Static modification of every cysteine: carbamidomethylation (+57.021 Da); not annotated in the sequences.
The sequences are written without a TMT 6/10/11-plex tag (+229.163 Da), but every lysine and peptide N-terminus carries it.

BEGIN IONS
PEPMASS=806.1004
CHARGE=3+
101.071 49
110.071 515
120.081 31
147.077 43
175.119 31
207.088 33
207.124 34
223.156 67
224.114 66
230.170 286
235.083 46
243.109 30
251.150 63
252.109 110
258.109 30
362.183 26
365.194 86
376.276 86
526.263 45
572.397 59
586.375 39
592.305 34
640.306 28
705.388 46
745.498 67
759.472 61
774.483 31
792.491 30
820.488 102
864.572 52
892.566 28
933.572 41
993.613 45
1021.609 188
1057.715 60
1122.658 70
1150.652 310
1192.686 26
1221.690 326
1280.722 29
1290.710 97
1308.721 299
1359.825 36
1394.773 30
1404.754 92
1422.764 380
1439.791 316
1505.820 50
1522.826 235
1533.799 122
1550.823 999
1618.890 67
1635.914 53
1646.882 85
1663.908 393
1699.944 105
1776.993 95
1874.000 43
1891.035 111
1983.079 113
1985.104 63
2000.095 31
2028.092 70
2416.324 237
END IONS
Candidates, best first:
* KASFEEASNQLINHIEQ: high, 99%
Precursor mass error: -0.3 ppm | Share of listed intensity explained: 76% | Backbone bonds with an ion: 13 of 16 | Taxon: Homo sapiens | Termini: one end was not made by the enzyme
Ion assignments:
y1	147.077
y4	526.263
y5	640.306
b3	745.498
b4	892.566
b5	1021.609
b6	1150.652
b7	1221.690
b8	1308.721
b9	1422.764
b10	1550.823
b11	1663.908
b12	1776.993
b13	1891.035
b14	2028.092
y2-H2O	258.109
b8-H2O	1290.710
b9-H2O	1404.754
b10-NH3	1533.799
b11-NH3	1646.882
b13-NH3	1874.000
a4	864.572
a5	993.613
a6	1122.658
a8	1280.722
a9	1394.773
a10	1522.826
a11	1635.914
a14	2000.095
internal HI-CO	223.156
internal NH-CO	224.114
internal NQ	243.109
internal HI	251.150
internal NH	252.109
internal INH	365.194
Imm-Q	101.071
Imm-H	110.071
Imm-F	120.081
whole tag	230.170

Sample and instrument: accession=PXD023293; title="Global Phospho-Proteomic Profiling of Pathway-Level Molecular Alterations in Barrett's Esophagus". The sample was sourced from Homo sapiens. Sample conditions: material: esophageal biopsy; multiplexed: Barrett's esophagus, paired adjacent normal and non-Barrett's control biopsies. Protease for the digest: trypsin. Spectra were acquired on Q Exactive HF-X. Charge deconvolution was applied to those fragments whose charge was readable.